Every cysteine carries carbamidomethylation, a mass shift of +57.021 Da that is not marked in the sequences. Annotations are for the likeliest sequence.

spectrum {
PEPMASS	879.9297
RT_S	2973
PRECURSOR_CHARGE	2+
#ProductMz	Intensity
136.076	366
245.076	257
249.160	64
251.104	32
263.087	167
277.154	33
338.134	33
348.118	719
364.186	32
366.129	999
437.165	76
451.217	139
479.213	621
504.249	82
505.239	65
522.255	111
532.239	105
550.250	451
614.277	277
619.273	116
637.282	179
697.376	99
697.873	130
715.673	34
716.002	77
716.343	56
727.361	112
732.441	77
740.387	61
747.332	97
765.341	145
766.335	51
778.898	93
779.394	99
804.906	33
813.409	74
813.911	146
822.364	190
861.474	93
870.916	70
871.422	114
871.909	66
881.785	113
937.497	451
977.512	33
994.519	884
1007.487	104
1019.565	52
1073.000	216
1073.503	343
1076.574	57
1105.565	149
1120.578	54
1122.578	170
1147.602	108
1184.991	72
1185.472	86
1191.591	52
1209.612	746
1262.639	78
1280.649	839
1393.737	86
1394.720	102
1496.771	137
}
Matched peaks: 136.08 is imm. Y, 245.08 is y2-H2O, 249.16 is int. YI-CO, 251.10 is int. SY, 263.09 is y2, 277.15 is int. YI, 338.13 is a3, 348.12 is b3-H2O, 364.19 is int. SYI, 366.13 is b3, 451.22 is a4, 479.21 is b4, 522.26 is a5, 532.24 is b5-H2O, 550.25 is b5, 614.28 is y5, 619.27 is b6-H2O, 637.28 is b6, 727.36 is y6, 747.33 is b7-H2O, 765.34 is b7, 778.90 is y14²⁺, 779.39 is y14²⁺ isotope, 813.41 is b15²⁺, 822.36 is b8, 870.92 is parent-H2O²⁺, 871.42 is parent-NH3²⁺, 937.50 is y8, 994.52 is y9, 1122.58 is y10, 1191.59 is y11-H2O, 1209.61 is y11, 1262.64 is y12-H2O, 1280.65 is y12, 1393.74 is y13, 1496.77 is b14
Leading candidate: DSYIASQGPLLHTIED
Estimated confidence: firm, 99%
Other possibilities: none
From protein: Receptor-type tyrosine-protein phosphatase alpha (PTPRA, P18433); Protein positions: 601-616; Species: Homo sapiens; Neutral mass: 1757.845 Da; Order not shown by the fragments: D1-S2, P9-L10, H12-I14

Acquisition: The sample was obtained from Homo sapiens. Fragmentation: HCD.